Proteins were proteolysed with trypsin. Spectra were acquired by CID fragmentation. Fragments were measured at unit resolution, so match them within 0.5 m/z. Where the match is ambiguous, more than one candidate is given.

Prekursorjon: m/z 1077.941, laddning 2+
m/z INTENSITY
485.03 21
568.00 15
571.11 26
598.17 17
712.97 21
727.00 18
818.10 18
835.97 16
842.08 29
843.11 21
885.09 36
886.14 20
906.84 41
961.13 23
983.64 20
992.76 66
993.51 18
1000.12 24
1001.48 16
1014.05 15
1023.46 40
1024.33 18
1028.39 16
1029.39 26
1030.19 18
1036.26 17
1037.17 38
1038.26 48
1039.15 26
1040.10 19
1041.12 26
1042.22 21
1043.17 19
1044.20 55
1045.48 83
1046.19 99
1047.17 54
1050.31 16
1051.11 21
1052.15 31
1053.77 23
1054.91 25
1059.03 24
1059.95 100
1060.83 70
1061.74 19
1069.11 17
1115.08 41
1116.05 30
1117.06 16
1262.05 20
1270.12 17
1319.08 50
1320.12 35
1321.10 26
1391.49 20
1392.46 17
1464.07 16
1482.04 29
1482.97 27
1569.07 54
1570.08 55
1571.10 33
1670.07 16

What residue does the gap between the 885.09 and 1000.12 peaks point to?
The gap equals 115.03 and corresponds to aspartate (D), which has a residue mass of 115.03.

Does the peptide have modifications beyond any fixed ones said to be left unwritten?
Yes. Present: oxidation on M11 and oxidation on M19.

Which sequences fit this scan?
GIGDGSVSYGM(ox)DDGDDIYM(ox)R
Match probability: 0.90

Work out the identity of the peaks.
y18^2 at 992.76; y11 at 1319.08; y9 at 1115.08; y16^2 at 906.84; y7 at 885.09; y11 M+1 at 1320.12; y9 M+1 at 1116.05; y8 at 1000.12; y3 at 485.03; y5 at 712.97; y10 at 1262.05; y7 M+1 at 886.14; b9-18 at 818.10; y4 at 598.17; b13 at 1270.12; b9 at 835.97; b7-18 at 568.00

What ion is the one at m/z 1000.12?
You are looking at y8 at m/z 1000.12, which corresponds to the last 8 residues (DGDDIYMR), charge 1+.

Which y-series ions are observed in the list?
y3, y4, y5, y7, y8, y9, y10, y11, y16 and y18.

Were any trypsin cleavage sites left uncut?
Zero.